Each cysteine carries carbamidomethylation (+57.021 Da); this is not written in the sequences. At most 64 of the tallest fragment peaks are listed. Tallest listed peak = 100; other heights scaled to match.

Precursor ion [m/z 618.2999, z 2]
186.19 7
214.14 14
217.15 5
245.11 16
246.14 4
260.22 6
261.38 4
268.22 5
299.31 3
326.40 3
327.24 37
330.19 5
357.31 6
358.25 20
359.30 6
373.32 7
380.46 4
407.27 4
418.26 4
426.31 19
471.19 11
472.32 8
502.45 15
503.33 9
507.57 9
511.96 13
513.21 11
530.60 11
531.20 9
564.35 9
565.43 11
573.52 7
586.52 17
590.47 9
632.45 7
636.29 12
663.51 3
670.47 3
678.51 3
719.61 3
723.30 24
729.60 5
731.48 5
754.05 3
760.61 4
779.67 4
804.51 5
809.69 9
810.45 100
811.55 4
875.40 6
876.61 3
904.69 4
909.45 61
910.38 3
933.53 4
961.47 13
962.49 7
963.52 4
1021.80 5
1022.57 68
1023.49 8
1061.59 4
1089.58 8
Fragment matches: 636.29 y5, 723.30 y6, 810.45 y7, 909.45 y8, 1022.57 y9, 511.96 y9 2+, 214.14 b2, 327.24 b3, 426.31 b4, 513.21 b5, 1089.58 b10, 186.19 a2, 299.31 a3, 811.55 y7 iso1, 910.38 y8 iso1, 1023.49 y9 iso1
Interpretation: NVLVSSN(+0.98)DCVK
Posterior probability: 0.95
Chemical formula: C50H86N14O20S
Protein: Focal adhesion kinase 1 (PTK2, Q05397)
Residues: 551-561
Order not shown by the fragments: N1-V2, N7-V10

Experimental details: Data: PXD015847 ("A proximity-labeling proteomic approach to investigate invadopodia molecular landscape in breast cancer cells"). The material is from Homo sapiens. Sample conditions: strain: MDA-MB-231; material: cells; extract: avidin pulldown of biotinylated proteins. The proteins were cleaved with trypsin. MS used: LTQ Orbitrap Velos. Fragment masses are of low resolution, good to about 0.5 m/z.